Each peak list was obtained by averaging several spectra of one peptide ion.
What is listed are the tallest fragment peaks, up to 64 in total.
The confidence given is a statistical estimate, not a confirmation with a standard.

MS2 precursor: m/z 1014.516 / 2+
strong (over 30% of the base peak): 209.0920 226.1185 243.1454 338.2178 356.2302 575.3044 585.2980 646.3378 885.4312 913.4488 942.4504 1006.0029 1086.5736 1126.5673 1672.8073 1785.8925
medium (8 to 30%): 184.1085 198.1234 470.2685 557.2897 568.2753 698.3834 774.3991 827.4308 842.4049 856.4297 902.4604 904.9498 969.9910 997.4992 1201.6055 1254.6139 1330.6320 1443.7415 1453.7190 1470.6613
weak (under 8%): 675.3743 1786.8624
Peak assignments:
  575.3044 y5+
  646.3378 y6+
  774.3991 y7+
  902.4604 y8+
  1086.5736 y10+
  1201.6055 y11+
  1330.6320 y12+
  1443.7415 y13+
  1672.8073 y15+
  1785.8925 y16+
  243.1454 b2+
  356.2302 b3+
  470.2685 b4+
  585.2980 b5+
  698.3834 b6+
  827.4308 b7+
  942.4504 b8+
  1126.5673 b10+
  1254.6139 b11+
  1453.7190 b13+
  913.4488 b16++
  969.9910 b17++
  557.2897 y5-H2O+
  885.4312 y8-NH3+
  226.1185 b2-NH3+
  338.2178 b3-H2O+
  568.2753 b5-NH3+
  904.9498 b16-NH3++
  1006.0029 parent-NH3++
Plausible peptides:
  NKLNDLEDALQQAKEDLA (near certain)
Mods: none
Elemental formula: C85H142N24O33
Bonds covered: 13 of 17
Source protein: Keratin, type II cytoskeletal 1 (KRT1, P04264)
Protein's organism: Homo sapiens
Order not fixed by the main ion series: N1-K2, A9-L10, K14-D16

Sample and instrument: Sample organism: Homo sapiens. Tandem mass spectra were obtained by HCD.